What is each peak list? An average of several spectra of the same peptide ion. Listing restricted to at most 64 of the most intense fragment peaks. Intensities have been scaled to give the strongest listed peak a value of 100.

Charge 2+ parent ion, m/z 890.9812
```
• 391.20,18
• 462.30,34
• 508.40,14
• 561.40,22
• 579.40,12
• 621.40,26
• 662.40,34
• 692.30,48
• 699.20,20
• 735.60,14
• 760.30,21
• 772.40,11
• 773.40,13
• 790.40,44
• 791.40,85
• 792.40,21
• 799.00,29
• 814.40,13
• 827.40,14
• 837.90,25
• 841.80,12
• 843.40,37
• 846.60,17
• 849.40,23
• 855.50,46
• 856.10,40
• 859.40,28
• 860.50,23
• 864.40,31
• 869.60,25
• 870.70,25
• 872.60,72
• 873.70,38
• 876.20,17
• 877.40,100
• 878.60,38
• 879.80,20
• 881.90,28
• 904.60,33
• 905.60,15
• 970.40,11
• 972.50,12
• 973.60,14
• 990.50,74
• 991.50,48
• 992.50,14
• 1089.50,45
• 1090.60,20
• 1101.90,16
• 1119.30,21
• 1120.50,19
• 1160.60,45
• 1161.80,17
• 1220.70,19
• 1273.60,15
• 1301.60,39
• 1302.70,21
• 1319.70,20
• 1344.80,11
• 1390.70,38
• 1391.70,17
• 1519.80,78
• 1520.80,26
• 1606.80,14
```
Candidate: AIHDALAVLSQTVAESR (99%)
Chemical formula: C76H129N23O26
Calculated monoisotopic mass: 1779.9479 Da
Intensity explained: 62%
Backbone bonds with an ion: 15 of 16
From protein: Probable T-complex protein 1 subunit beta (cct2, Q10147)
Residues: 385-401
Residues the ladder does not order: H3-D4
Fragment matches:
391.20	y3 +ESR
462.30	y4 +A
561.40	y5 +V
662.40	y6 +T
790.40	y7 +Q
877.40	y8 +S
990.50	y9 +L
1089.50	y10 +V
1160.60	y11 +A
1273.60	y12 +L
1344.80	y13 +A
799.00	y15 2+ +HD
855.50	y16 2+ +I
621.40	b6
692.30	b7 +A
791.40	b8 +V
904.60	b9 +L
1220.70	b12 +SQT
1319.70	b13 +V
1390.70	b14 +A
1519.80	b15 +E
1606.80	b16 +S
772.40	y7-H2O
859.40	y8-H2O
972.50	y9-H2O
846.60	y16-H2O 2+
973.60	b10-H2O
773.40	b8-H2O or y7-NH3
881.90	precursor-H2O 2+
792.40	b8 iso1
878.60	y8 iso1
905.60	b9 iso1
1090.60	y10 iso1
1391.70	b14 iso1
1520.80	b15 iso1

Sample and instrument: organism=Schizosaccharomyces pombe. The fragmentation method was CID. Fragment masses are of low resolution, good to about 0.5 m/z.